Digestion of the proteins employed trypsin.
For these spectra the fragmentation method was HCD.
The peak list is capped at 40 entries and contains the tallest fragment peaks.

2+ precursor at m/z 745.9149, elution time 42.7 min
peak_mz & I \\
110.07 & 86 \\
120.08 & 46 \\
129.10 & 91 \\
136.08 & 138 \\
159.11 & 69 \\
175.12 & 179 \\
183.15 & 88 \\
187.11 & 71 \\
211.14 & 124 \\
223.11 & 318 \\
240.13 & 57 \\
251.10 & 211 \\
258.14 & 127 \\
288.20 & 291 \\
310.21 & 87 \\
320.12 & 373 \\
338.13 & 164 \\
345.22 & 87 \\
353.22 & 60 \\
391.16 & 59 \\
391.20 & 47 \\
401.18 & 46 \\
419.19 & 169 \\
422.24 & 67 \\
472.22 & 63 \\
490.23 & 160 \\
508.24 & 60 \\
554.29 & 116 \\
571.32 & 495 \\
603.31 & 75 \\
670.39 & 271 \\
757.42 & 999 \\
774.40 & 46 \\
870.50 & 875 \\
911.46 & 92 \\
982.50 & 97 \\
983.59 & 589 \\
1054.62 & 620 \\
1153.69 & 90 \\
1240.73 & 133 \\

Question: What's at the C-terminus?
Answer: Arginine, R.

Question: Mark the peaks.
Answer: 136.08 is imm. Y; 159.11 is internal SV-CO; 175.12 is y1; 187.11 is internal SV; 223.11 is a2; 240.13 is internal SVA-H2O; 251.10 is b2; 258.14 is internal SVA; 320.12 is b3-H2O; 338.13 is b3; 345.22 is y3; 419.19 is b4-H2O; 490.23 is b5-H2O; 508.24 is b5; 554.29 is y5-NH3; 571.32 is y5; 603.31 is b6-H2O; 670.39 is y6; 757.42 is y7; 870.50 is y8; 983.59 is y9; 1054.62 is y10; 1153.69 is y11; 1240.73 is y12

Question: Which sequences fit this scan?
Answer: SYSVALLSVPEAVR
Probability: 0.99

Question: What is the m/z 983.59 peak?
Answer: The peak at m/z 983.59 comes from y9, that is, the last 9 residues (LLSVPEAVR), charge 1+.